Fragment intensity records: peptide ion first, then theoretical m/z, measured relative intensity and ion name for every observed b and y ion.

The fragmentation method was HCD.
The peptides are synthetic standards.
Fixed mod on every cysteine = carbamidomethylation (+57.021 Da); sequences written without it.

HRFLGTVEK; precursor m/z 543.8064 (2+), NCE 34
147.11 100 y1
276.16 36 y2
277.66 5 b4²⁺
294.17 14 b2
356.70 31 b6²⁺
375.22 8 y3
397.23 9 y7²⁺
406.23 13 b7²⁺
470.75 24 b8²⁺
533.29 6 y5
554.32 8 b4
611.34 11 b5
712.39 47 b6
793.45 14 y7
811.46 60 b7
940.50 58 b8

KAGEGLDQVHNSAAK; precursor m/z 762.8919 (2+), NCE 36
147.11 40 y1
200.14 36 b2
218.15 40 y2
289.19 56 y3
376.22 44 y4
490.26 64 y5
518.26 60 b10²⁺
575.29 48 b11²⁺
618.80 64 b12²⁺
627.32 100 y6
671.34 68 b7
726.39 44 y7
854.45 42 y8
898.46 46 b9
969.47 94 y9
1035.52 48 b10
1139.58 64 y11
1325.64 46 y13

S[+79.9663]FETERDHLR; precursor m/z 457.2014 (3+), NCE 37
175.12 72 y1
288.20 17 y2
348.70 21 y5²⁺
413.22 10 y6²⁺
425.26 69 y3
463.74 79 y7²⁺
528.27 100 y8²⁺
540.29 18 y4
601.80 43 y9²⁺

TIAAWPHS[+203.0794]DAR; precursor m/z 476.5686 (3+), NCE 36
175.12 47 y1
215.14 73 b2
246.16 100 y2
286.18 76 b3
357.21 32 b4

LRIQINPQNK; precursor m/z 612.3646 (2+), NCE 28
147.11 10 y1
261.16 30 y2
270.19 4 b2
369.73 8 b6²⁺
383.28 2 b3
389.21 2 y3
418.26 5 b7²⁺
482.29 2 b8²⁺
486.27 33 y4
511.34 10 b4
539.31 4 b9²⁺
555.82 2 y9²⁺
600.31 10 y5
624.42 22 b5
713.39 4 y6
738.46 100 b6
835.51 3 b7
841.45 2 y7
954.54 6 y8
963.57 40 b8
1077.62 17 b9

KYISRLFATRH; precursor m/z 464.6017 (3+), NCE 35
156.08 19 y1
292.17 2 b2
450.76 1 y7²⁺
484.26 4 y4
494.28 14 y8²⁺
540.81 2 b9²⁺
550.82 58 y9²⁺
631.33 4 y5
632.35 100 y10²⁺
744.42 3 y6

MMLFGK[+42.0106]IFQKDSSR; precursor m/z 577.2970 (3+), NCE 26
263.09 23 b2
349.18 3 y3
376.17 7 b3
434.22 1 y7²⁺
464.21 2 y4
490.76 1 y8²⁺
575.81 3 y9²⁺
592.30 2 y5
604.33 40 y10²⁺
677.86 72 y11²⁺
720.36 2 y6
734.40 100 y12²⁺
799.92 29 y13²⁺
867.43 6 y7
980.52 3 y8
1207.64 1 y10

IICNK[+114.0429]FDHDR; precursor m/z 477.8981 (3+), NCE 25
175.12 5 y1
214.11 1 y3²⁺
227.18 7 b2
290.15 2 y2
387.21 1 b3
427.20 5 y3
466.22 3 y6²⁺
523.24 8 y7²⁺
542.23 4 y4
603.26 100 y8²⁺
659.80 40 y9²⁺
689.30 5 y5
931.44 3 y6

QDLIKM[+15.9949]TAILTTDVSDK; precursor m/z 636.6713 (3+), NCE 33
147.11 16 y1
244.09 17 b2
262.14 12 y2
349.17 38 y3
357.18 22 b3
423.72 4 b7²⁺
448.24 45 y4
459.24 8 b8²⁺
470.26 8 b4
563.27 20 y5
664.31 46 y6
719.88 7 y13²⁺
765.36 100 y7
846.44 2 b7
878.45 75 y8
881.45 2 b16²⁺
917.48 19 b8
991.53 32 y9
1030.56 10 b9
1062.57 5 y10
1163.62 2 y11

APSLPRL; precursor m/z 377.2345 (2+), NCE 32
169.10 9 b2
256.13 3 b3
288.20 2 y2
341.72 21 y6²⁺
385.26 30 y3
498.34 15 y4
585.37 100 y5
682.42 15 y6

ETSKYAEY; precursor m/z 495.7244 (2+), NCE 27
182.08 100 y1
231.10 4 b2
311.12 5 y2
382.16 1 y3
545.22 3 y4
609.29 1 b5
673.32 4 y5
680.33 5 b6
760.35 19 y6
809.37 10 b7
861.40 3 y7